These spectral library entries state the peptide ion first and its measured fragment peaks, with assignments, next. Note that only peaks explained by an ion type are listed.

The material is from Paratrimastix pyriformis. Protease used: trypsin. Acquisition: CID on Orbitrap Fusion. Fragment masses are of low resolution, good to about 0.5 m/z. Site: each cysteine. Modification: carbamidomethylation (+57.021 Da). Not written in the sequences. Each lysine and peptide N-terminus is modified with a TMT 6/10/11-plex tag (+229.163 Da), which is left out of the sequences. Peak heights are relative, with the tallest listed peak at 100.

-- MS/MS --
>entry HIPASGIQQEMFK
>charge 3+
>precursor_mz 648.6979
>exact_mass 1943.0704
n  mz  I(rel) [%]  Annotation
1  376.3  45  y1
2  377.4  9  y1 iso1
3  396.7  8  b6 2+
4  453.5  10  b7 2+
5  456.5  7  y5 2+
6  480.3  31  b2
7  481.2  10  b2 iso1
8  517.5  51  b8 2+
9  520.8  8  y6 2+
10  523.4  64  y2
11  524.4  19  y2 iso1
12  581.3  40  b9 2+
13  654.3  17  y3
14  711.7  100  b11 2+
15  783.5  21  y4
16  792.6  6  b6
17  905.5  22  b7
18  906.7  15  b7 iso1
19  911.4  15  y5
20  912.4  8  y5 iso1
21  1033.7  10  b8
Confidence in the match: almost certain, 99%

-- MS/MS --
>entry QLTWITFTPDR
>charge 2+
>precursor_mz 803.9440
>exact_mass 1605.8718
n  mz  I(rel) [%]  Annotation
1  330.4  15  a1
2  358.2  40  b1
3  370.1  18  y3-NH3
4  471.3  37  b2
5  488.3  13  y4
6  554.2  14  b3-H2O
7  572.4  25  b3
8  635.2  18  y5
9  736.5  35  y6
10  740.5  13  b4-H2O
11  758.4  41  b4
12  795.0  100  parent-H2O 2+
13  849.6  34  y7
14  871.6  48  b5
15  954.7  14  b6-H2O
16  972.4  27  b6
17  1035.5  37  y8
18  1101.7  25  b7-H2O
19  1119.8  27  b7
20  1136.7  61  y9
21  1220.7  42  b8
22  1249.8  62  y10
23  1432.9  36  b10
Confidence in the match: almost certain, 99%